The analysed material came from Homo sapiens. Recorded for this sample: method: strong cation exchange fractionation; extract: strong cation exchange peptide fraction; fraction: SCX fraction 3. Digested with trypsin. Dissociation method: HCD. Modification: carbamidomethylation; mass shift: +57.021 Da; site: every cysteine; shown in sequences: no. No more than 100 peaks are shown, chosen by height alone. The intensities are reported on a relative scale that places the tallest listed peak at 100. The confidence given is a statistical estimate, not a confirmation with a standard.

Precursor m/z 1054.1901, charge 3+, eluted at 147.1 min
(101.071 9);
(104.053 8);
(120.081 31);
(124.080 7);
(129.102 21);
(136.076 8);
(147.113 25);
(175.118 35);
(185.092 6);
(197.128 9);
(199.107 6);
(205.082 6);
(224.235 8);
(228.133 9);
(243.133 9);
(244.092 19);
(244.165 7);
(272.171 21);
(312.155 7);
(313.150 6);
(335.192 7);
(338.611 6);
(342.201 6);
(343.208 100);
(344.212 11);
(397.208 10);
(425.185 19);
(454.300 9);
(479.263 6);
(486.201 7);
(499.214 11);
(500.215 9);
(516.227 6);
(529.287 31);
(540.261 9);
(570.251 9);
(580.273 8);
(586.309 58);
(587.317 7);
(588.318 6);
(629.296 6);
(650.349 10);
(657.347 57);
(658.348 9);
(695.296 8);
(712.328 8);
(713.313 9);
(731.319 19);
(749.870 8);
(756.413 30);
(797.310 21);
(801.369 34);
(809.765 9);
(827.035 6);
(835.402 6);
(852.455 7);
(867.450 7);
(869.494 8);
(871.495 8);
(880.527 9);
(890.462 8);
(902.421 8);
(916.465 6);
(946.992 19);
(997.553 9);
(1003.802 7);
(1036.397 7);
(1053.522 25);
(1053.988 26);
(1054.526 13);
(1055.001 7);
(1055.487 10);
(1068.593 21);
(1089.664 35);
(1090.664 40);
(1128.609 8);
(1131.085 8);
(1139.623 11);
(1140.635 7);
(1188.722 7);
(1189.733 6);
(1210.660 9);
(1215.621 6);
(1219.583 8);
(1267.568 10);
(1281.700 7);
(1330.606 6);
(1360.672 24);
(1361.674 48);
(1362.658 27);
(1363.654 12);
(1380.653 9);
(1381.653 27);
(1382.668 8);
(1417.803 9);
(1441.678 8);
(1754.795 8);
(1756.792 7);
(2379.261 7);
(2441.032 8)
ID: TLDGEAGSPAGPDVLPTDGQAAAAQLVAGWPAR picked at isotope +1 - fairly confident
Calculated mass: 3158.5633 Da | Source protein: Disabled homolog 2-interacting protein (DAB2IP, Q5VWQ8) | Position in protein: 756-788 | Precursor neutral mass: 3159.548 Da (M+1 peak) | Order taken from the database: T1-E5, A6-S8, P9-A10, G11-V14, P16-Q20, P31-A32
Ion assignments: 343.21 (y3), 586.31 (y5), 657.35 (y6), 175.12 (y1), 529.29 (y4), 756.41 (y7), 1362.66 (b15-H2O), 1381.65 (b15 13C), 1068.59 (y10), 731.32 (b8), 946.99 (y19²⁺), 1363.65 (b15-H2O 13C), 1139.62 (y11), 344.21 (y3 13C), 499.21 (int PTDGQ), 1267.57 (b14), 1380.65 (b15), 713.31 (b8-H2O), 197.13 (b2-H2O), 997.55 (y9), 500.22 (int PTDGQ 13C), 1210.66 (y12), 101.07 (Q immonium), 570.25 (int PTDGQA), 658.35 (y6 13C), 228.13 (int VAG), 1382.67 (b15 13C2), 869.49 (y8), 1131.09 (y23²⁺), 890.46 (y18²⁺), 1281.70 (y13), 587.32 (y5 13C), 1140.64 (y11 13C), 312.16 (b3-H2O), 516.23 (b5), 313.15 (int AGSP)